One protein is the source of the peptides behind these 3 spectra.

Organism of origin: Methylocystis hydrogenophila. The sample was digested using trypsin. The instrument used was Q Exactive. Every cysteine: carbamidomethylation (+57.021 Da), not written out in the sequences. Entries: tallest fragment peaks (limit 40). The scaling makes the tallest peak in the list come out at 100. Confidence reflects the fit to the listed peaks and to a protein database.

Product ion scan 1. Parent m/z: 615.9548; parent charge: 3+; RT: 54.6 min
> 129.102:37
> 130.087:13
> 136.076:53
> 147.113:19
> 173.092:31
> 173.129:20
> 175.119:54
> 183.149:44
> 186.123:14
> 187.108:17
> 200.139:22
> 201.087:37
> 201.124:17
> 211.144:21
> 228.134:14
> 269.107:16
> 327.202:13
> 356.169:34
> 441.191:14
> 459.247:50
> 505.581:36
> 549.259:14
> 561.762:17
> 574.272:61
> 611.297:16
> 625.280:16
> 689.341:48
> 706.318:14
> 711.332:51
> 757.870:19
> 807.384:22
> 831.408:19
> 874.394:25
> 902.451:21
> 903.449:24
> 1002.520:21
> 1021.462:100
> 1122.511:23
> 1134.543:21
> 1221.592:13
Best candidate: AEMHGVVTFYHDFHR, probability 0.99
Interpreted peaks:
- 136.08: imm Y
- 173.09: a2
- 173.13: internal VT-CO
- 175.12: y1
- 201.09: b2
- 201.12: internal VT
- 269.11: internal MH
- 356.17: y5 2+
- 459.25: y3
- 505.58: y12 3+
- 549.26: y13 3+
- 561.76: y8 2+
- 574.27: y4
- 611.30: y9 2+
- 625.28: b6
- 689.34: y11 2+
- 711.33: y5
- 757.87: y12 2+
- 807.38: b8-H2O
- 874.39: y6
- 1021.46: y7
- 1122.51: y8
- 1221.59: y9

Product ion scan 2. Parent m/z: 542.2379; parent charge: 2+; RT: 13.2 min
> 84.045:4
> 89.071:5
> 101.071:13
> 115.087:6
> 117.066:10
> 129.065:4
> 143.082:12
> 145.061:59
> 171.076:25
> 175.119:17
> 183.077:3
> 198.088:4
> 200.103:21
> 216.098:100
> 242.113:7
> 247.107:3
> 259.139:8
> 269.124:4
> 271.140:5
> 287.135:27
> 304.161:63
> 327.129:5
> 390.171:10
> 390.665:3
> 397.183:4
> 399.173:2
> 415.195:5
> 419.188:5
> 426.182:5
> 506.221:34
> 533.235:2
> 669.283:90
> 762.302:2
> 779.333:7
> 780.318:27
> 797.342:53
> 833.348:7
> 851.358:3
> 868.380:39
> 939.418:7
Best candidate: SGAAQYSDER, probability 0.99
Interpreted peaks:
- 84.05: imm E-H2O
- 101.07: imm Q
- 115.09: internal AA-CO
- 117.07: a2
- 129.07: internal GA
- 143.08: internal AA
- 145.06: b2
- 175.12: y1
- 198.09: b3-H2O
- 200.10: internal AQ
- 216.10: b3
- 259.14: a4
- 269.12: b4-H2O
- 271.14: internal AAQ
- 287.14: b4
- 304.16: y2
- 390.17: y6-H2O 2+
- 390.67: y6-NH3 2+
- 397.18: b5-H2O
- 399.17: y6 2+
- 415.20: b5
- 419.19: y3
- 426.18: y7-NH3 2+
- 506.22: y4
- 533.24: precursor-H2O 2+
- 669.28: y5
- 762.30: b8-H2O
- 779.33: y6-H2O
- 780.32: b8
- 797.34: y6
- 851.36: y7-NH3
- 868.38: y7
- 939.42: y8

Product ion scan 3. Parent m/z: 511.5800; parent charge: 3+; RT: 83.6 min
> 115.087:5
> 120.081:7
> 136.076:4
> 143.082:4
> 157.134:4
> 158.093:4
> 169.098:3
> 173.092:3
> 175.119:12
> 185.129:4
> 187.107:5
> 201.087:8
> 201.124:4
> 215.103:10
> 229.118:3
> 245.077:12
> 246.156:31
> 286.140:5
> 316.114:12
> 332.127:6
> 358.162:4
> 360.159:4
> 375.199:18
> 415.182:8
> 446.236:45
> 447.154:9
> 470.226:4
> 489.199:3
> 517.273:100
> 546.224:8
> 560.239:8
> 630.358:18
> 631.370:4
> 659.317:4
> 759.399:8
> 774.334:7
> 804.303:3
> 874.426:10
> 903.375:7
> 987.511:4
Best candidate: VDAEMLDEIAAEAR, probability 0.99
Interpreted peaks:
- 115.09: internal AA-CO
- 143.08: internal AA
- 157.13: internal IA-CO
- 158.09: y1-NH3
- 173.09: internal AE-CO
- 175.12: y1
- 185.13: internal IA
- 187.11: a2
- 201.09: internal AE
- 201.12: internal LD-CO
- 215.10: b2
- 229.12: internal LD
- 245.08: internal DE
- 246.16: y2
- 286.14: b3
- 316.11: internal DAE
- 332.13: internal AEM
- 358.16: internal LDE
- 360.16: internal MLD
- 375.20: y3
- 415.18: b4
- 446.24: y4
- 447.15: internal DAEM
- 489.20: internal EMLD
- 517.27: y5
- 546.22: b5
- 630.36: y6
- 759.40: y7
- 774.33: b7
- 874.43: y8
- 903.38: b8
- 987.51: y9

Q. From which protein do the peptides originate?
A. Formate dehydrogenase subunit gamma (EHO51_01445, A0A3G8M0S5, Methylocystis rosea).

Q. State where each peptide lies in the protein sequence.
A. SGAAQYSDER (2-11), AEMHGVVTFYHDFHR (57-71), VDAEMLDEIAAEAR (143-156).

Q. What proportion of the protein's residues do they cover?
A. 39 of the 157 residues, or 25%.